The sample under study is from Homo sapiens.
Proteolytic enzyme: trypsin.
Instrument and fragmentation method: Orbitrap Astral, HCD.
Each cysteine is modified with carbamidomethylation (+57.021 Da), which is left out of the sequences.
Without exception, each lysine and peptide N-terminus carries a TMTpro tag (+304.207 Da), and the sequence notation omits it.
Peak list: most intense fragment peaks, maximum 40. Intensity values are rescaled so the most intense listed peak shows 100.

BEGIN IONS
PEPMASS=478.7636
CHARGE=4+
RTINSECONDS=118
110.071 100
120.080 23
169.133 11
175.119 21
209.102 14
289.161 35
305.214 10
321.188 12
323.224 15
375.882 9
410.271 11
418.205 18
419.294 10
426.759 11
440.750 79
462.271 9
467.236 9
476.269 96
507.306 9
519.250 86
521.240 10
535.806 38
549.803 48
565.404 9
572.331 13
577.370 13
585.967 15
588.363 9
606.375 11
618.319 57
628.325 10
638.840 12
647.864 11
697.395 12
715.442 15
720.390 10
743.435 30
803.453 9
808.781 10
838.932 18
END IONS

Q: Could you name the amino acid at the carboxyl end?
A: The residue is arginine (R).

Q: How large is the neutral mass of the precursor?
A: (m/z − 1.00728) × 4 = 1911.025 Da.

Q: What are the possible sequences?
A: TTVHHAFPVVTENR, probability 99%

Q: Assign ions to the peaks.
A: [(110.071, "H immonium"), (476.269, "b6++"), (519.250, "y4+"), (440.750, "b5++"), (618.319, "y5+"), (549.803, "b7++"), (289.161, "y2+"), (743.435, "b4+"), (120.080, "F immonium"), (175.119, "y1+"), (418.205, "y3+"), (715.442, "a4+"), (209.102, "internal-HA"), (697.395, "b10++"), (606.375, "b3+"), (647.864, "b9++"), (305.214, "tag ion"), (588.363, "b3-H2O+"), (507.306, "b2+")]

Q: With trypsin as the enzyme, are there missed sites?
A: None.